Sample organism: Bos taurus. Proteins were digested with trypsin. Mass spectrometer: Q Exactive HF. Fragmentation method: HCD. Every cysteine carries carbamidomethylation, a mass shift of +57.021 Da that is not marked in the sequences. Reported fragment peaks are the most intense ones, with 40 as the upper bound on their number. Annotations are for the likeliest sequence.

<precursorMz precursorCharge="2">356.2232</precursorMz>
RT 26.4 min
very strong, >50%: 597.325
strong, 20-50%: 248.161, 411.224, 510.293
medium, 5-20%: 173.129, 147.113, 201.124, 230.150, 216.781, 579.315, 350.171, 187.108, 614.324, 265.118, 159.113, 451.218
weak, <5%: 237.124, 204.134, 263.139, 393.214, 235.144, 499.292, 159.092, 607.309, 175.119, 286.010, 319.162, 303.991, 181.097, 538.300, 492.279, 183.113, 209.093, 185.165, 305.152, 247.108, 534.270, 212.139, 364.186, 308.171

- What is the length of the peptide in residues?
  Residues: 7.

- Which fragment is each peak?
  147.11 y1; 248.16 y2; 499.29 y5; 230.15 y2-H2O; 185.17 a2

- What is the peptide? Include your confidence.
  VLGPPTK
How sure: fairly confident, 90%
Also possible: none

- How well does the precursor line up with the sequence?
  Referenced to the computed m/z of 356.2236, the error is -1.2 ppm.

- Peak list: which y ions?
  y1, y2 and y5.